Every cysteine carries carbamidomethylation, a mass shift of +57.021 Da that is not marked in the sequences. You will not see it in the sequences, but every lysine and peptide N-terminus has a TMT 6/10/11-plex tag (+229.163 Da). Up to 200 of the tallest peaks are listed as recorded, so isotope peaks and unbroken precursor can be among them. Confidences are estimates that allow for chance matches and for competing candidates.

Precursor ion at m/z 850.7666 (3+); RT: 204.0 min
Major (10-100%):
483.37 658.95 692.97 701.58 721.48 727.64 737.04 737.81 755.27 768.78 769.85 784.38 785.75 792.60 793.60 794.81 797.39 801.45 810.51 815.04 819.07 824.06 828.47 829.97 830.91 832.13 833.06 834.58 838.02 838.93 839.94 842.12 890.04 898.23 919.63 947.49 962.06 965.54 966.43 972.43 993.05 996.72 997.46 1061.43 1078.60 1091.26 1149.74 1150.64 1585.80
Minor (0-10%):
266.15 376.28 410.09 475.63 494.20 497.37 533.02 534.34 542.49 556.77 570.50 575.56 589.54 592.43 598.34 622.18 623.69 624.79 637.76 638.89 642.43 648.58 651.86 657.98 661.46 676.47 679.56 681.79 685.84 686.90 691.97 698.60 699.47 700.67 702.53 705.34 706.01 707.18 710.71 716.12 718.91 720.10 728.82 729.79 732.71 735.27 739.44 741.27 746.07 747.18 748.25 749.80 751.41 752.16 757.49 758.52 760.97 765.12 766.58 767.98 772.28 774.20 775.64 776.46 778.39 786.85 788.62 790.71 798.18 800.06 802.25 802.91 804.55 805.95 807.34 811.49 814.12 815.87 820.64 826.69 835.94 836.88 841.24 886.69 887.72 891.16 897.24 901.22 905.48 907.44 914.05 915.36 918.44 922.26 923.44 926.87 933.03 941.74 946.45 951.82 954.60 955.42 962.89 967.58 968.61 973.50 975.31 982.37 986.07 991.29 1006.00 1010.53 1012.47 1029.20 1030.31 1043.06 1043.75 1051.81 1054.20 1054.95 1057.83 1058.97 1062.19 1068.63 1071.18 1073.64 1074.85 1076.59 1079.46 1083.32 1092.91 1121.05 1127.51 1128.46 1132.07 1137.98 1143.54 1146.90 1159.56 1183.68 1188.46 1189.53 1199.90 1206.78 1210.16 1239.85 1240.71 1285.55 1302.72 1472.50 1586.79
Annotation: 755.27 = y(7) | 965.54 = y(9) +PL | 483.37 = y(9)++ | 1078.60 = y(10) +L | 1149.74 = y(11) +A | 497.37 = b(3) +GPL | 598.34 = b(4) +T | 1073.64 = b(9) | 1302.72 = b(11) +DN | 701.58 = b(12)++ +V | 737.04 = b(13)++ +A | 1585.80 = b(14) +L | 793.60 = b(14)++ | 842.12 = b(15)++ +P | 926.87 = b(17)++ +LG | 1091.26 = b(20)++ +DNV | 947.49 = y(9)-H2O | 784.38 = b(14)-H2O++ | 833.06 = b(15)-H2O++ | 801.45 = a(7) | 966.43 = y(9) M+1 | 1079.46 = y(10) M+1 | 1150.64 = y(11) M+1 | 1586.79 = b(14) M+1
What it could be:
1. GPLTSGSDEDNVALPLGDNVLTH (0.90)
Modified residues: only the fixed ones | Chemical formula: C106[13C]4H177N28[15N]O40 | Monoisotopic mass: 2549.2812 Da | Mass error: -1.3 ppm | Neutral mass: 2549.278 Da | Cleavage: one end was not made by the enzyme

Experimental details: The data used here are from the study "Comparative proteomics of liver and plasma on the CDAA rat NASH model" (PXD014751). The material is from Rattus norvegicus. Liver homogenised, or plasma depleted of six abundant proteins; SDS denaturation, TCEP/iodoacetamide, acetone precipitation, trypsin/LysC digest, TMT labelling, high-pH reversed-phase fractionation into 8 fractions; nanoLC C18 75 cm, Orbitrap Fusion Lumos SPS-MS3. Experimental condition: strain: Han Wistar (RjHan:WI); time: 12 weeks on diet; diet: CDAA and CSAA animals mixed in one TMT plex. Proteins were cut into peptides with trypsin. Instrument: Orbitrap Fusion Lumos (fragmentation by CID). Fragments were measured at unit resolution, so match them within 0.5 m/z.